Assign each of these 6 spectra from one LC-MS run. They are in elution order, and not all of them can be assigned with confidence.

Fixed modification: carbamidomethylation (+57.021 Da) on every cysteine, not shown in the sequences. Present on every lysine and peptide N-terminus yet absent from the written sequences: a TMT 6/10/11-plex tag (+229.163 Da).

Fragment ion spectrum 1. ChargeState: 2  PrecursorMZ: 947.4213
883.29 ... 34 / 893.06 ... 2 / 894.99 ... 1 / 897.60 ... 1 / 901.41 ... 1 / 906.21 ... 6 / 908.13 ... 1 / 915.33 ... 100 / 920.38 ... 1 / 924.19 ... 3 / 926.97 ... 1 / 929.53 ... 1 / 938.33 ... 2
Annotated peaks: none
Leading candidate: SCQGM[Oxidation]YETM[Oxidation]EQLR (prob. 0.60)

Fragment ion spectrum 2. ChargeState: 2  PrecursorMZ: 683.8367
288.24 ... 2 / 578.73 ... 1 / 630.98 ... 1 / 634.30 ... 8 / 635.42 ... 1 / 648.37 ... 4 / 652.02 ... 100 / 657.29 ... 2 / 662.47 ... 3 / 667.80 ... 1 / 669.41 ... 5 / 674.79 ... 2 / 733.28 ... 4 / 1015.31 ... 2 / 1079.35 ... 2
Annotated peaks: 288.24 (y2); 634.30 (y5); 635.42 (y5 iso1); 733.28 (b4); 1079.35 (b7)
Leading candidate: M[Oxidation]LQDGCELR (prob. 0.90)

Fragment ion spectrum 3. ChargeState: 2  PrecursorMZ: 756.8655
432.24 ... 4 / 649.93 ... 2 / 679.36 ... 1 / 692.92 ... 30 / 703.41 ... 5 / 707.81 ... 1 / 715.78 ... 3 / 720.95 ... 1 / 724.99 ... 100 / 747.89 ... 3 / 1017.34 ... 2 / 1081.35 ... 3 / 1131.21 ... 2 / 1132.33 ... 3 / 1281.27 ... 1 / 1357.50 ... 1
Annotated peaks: 432.24 (y4); 747.89 (parent-H2O²⁺); 1081.35 (b7)
Leading candidate: M[Oxidation]SEIM[Oxidation]IDAEGR (prob. 0.60)

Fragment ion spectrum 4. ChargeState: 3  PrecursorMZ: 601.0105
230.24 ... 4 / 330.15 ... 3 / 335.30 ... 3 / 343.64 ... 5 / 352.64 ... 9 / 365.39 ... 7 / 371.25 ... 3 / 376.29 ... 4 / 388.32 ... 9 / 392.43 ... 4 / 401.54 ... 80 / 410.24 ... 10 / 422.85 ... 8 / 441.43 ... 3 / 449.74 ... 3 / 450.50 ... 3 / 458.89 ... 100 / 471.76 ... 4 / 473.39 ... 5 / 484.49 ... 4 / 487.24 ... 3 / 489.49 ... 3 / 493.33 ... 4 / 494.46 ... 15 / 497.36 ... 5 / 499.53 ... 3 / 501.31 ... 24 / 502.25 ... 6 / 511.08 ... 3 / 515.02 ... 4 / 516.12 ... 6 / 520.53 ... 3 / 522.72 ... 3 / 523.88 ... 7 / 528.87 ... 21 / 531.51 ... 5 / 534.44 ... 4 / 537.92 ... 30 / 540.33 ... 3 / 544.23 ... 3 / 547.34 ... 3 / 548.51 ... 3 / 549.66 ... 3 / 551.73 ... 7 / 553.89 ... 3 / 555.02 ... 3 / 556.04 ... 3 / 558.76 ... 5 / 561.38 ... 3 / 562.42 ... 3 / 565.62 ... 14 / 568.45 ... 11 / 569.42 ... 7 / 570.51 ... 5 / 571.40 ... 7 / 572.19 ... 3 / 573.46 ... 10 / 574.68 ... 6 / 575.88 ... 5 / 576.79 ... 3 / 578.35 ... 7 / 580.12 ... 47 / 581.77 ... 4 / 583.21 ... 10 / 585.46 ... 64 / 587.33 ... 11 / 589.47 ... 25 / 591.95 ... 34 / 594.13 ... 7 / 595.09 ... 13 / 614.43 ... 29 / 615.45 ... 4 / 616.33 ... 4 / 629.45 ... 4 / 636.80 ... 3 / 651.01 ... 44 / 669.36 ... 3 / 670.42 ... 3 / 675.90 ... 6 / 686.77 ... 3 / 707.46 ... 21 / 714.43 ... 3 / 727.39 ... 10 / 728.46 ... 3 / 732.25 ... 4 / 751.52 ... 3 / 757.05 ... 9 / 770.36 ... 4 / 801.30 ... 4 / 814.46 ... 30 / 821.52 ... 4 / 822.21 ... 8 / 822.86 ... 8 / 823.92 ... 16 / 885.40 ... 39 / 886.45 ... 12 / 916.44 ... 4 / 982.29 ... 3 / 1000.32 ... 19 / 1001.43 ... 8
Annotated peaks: 388.32 (y3); 401.54 (b5²⁺); 458.89 (b6²⁺); 494.46 (b7²⁺); 501.31 (y4); 502.25 (y4 iso1); 528.87 (b8-H2O²⁺); 537.92 (b8²⁺); 585.46 (b3 or b9-H2O²⁺); 595.09 (parent-H2O³⁺); 614.43 (y5); 615.45 (y5 iso1); 651.01 (b10²⁺); 707.46 (b11²⁺); 727.39 (y6); 728.46 (y6 iso1); 757.05 (b12²⁺); 801.30 (b5); 814.46 (y7); 885.40 (y8); 886.45 (y8 iso1); 916.44 (b6)
Leading candidate: RQATDDASLLIVNR (prob. 0.99)

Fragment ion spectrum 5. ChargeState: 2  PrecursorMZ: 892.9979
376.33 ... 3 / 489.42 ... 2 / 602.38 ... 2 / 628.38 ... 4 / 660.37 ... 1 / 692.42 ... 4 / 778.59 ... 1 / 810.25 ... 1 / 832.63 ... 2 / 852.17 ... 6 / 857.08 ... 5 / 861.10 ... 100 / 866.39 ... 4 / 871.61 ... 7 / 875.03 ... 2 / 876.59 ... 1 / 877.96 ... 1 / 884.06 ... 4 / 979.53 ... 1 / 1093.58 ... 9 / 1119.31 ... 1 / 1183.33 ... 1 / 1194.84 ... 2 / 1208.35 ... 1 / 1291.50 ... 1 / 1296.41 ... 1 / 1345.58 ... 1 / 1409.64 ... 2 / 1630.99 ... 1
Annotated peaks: 376.33 (y1); 489.42 (y2); 602.38 (y3); 692.42 (b4); 884.06 (parent-H2O²⁺); 1093.58 (y7); 1409.64 (b10)
Leading candidate: SIM[Oxidation]DNFTEIIK (prob. 0.90)

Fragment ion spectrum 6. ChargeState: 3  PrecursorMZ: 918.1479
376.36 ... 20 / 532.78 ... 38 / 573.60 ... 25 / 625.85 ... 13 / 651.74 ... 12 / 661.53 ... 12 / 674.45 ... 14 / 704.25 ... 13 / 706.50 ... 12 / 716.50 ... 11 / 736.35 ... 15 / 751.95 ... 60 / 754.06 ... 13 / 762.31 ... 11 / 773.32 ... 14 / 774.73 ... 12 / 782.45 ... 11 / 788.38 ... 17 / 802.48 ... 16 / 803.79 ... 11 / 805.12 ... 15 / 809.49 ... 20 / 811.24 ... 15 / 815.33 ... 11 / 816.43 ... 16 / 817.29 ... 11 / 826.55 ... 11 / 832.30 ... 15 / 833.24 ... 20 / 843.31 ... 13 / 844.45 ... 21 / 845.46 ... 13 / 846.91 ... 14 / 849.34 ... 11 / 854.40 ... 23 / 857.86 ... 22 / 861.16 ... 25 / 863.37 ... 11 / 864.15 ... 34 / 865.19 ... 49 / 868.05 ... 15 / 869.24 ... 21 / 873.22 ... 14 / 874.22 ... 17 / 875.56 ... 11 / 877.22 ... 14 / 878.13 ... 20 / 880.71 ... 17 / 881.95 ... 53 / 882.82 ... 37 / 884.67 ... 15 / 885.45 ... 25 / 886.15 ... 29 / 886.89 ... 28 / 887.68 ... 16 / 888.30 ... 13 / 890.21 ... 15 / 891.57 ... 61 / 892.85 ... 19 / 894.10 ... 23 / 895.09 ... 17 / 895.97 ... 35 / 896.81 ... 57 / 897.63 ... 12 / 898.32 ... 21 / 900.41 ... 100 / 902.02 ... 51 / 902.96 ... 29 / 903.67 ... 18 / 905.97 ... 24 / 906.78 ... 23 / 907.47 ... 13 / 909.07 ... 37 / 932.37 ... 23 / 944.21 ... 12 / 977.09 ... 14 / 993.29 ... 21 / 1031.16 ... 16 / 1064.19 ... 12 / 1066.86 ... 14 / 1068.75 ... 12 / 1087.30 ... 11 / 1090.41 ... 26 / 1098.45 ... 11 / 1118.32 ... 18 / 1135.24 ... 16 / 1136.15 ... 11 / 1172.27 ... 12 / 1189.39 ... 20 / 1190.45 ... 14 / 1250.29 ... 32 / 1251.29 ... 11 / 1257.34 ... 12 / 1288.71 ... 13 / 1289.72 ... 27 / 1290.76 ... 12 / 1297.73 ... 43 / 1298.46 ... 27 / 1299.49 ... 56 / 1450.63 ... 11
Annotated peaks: 532.78 (b7²⁺ or y2); 661.53 (b10²⁺); 716.50 (y10²⁺); 736.35 (b4); 751.95 (y11²⁺); 762.31 (y4); 782.45 (b12²⁺); 880.71 (y14²⁺); 902.02 (b14-H2O²⁺); 1289.72 (b19²⁺); 1450.63 (b11)
Leading candidate: SQQYEQAADAELAWVAETKR (prob. 0.99)

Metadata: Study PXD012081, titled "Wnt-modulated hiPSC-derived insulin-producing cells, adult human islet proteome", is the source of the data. In terms of species, the sample is from Homo sapiens. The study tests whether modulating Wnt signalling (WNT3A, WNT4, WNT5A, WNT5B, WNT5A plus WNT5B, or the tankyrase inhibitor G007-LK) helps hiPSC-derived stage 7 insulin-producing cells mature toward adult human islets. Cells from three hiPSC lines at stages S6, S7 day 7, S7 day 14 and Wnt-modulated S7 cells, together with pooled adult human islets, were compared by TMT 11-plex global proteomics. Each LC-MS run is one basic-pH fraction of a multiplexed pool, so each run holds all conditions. Sample conditions: run type: fraction series; material: hiPSC-derived pancreatic endocrine cells and adult pancreatic islets (mixed in TMT pool); extract: basic pH reversed-phase peptide fraction. The enzyme used for digestion was trypsin. Precursors were fragmented using CID; instrument: Orbitrap Fusion. Fragment masses are of low resolution, good to about 0.5 m/z.